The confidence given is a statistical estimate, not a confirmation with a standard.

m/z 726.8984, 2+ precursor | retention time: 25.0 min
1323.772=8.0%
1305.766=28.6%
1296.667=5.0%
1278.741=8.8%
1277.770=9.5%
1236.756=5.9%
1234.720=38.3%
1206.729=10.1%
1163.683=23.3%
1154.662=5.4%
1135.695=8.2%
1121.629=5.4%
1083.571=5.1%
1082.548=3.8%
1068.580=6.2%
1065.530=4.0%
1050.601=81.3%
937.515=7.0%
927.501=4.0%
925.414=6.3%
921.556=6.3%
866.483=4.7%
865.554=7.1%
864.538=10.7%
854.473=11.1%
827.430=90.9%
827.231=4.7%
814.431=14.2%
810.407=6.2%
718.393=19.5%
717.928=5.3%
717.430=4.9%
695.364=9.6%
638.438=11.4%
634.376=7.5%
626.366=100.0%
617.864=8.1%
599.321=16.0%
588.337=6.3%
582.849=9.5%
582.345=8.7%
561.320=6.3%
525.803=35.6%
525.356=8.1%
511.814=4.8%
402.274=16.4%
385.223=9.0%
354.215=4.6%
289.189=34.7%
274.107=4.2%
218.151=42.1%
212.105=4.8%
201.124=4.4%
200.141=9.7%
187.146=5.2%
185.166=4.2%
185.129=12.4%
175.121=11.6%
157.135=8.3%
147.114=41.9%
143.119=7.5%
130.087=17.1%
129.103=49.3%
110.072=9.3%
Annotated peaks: [(175.12, "y1+ +R"), (626.37, "y6+"), (854.47, "y8+ +LD"), (1068.58, "y10+ +VD"), (1296.67, "y12+ +LD"), (385.22, "b3+ +RLD"), (599.32, "b5+ +VD"), (827.43, "b7+ +LD"), (1082.55, "b10+ +PAS"), (354.22, "y3-NH3+"), (695.36, "b6-NH3+"), (810.41, "b7-NH3+"), (1065.53, "b10-NH3+"), (718.39, "prec-NH3++")]
Top hit: RLDVDLDPASPVR (0.99)
From protein: CBS domain-containing protein (C3Y92_19730, A0A4P6HPW5) | Position in protein: 57-69 | Measured neutral mass: 1451.782 Da
Apparently also in the isolation window: LAIARLPEGEIAAK, 2+, precursor 726.44. Ions: y1+ 147.11, b2+ 185.13, y2+ 218.15, y3+ 289.19, y4+ 402.27, b5+ 525.36, y6+ 588.34, b6+ 638.44, y8+ 814.43, b8+ 864.54, b9+ 921.56, b10+ 1050.60, y11+ 1154.66, b11+ 1163.68, b12+ 1234.72, b13+ 1305.77

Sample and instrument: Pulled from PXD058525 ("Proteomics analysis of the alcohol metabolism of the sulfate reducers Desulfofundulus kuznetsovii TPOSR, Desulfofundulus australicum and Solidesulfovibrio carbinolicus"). The digestion used trypsin. The mass spectrometer used was Orbitrap Exploris 480, with HCD as the fragmentation method.